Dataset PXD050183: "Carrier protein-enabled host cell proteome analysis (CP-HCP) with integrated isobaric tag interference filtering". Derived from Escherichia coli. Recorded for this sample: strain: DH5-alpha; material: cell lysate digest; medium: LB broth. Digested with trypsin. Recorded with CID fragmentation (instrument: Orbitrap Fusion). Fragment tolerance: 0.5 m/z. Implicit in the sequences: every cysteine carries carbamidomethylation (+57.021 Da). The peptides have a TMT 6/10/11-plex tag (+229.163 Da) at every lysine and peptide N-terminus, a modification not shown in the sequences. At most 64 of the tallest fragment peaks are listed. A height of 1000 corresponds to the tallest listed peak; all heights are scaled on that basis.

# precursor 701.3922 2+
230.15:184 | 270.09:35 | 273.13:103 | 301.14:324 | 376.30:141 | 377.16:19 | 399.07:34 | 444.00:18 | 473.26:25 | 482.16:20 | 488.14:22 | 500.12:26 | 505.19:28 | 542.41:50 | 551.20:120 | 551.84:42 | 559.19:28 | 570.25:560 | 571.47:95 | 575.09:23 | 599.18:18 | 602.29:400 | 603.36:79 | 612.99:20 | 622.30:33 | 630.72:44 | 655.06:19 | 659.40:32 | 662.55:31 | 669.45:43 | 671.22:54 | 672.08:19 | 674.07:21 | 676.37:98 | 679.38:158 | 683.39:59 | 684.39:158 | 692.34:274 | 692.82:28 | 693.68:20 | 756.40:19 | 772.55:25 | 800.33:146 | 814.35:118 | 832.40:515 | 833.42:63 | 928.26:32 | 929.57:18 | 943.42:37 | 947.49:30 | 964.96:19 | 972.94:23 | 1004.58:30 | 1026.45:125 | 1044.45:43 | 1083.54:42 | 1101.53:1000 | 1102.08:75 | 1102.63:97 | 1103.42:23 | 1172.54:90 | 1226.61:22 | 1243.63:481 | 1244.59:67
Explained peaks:
- 376.30: y_1 +K
- 505.19: y_2 +E
- 602.29: y_3 +P
- 832.40: y_5 +ET
- 947.49: y_6 +D
- 1004.58: y_7 +G
- 1101.53: y_8 +P
- 551.20: y_8 2+
- 301.14: b_1 +A
- 570.25: b_4 +PGD
- 800.33: b_6 +ET
- 1026.45: b_8 +PE
- 488.14: y_2-NH3
- 814.35: y_5-H2O
- 1083.54: y_8-H2O
- 273.13: a_1
- 692.34: precursor-H2O 2+
- 377.16: y_1 iso1
- 603.36: y_3 iso1
- 833.42: y_5 iso1
Proposed sequence: APGDETPEK
Conf.: 99%
Formula: C55[13C]8H102N12[15N]2O21; Theoretical neutral mass: 1400.7553 Da; Error: +10.4 ppm; Matched intensity: 62%; Bond coverage: 7 of 8; Source protein: Uncharacterized tRNA/rRNA methyltransferase YfiF (yfiF, P0AGJ6); Precursor neutral mass: 1400.770 Da; Residues the ladder does not order: E5-T6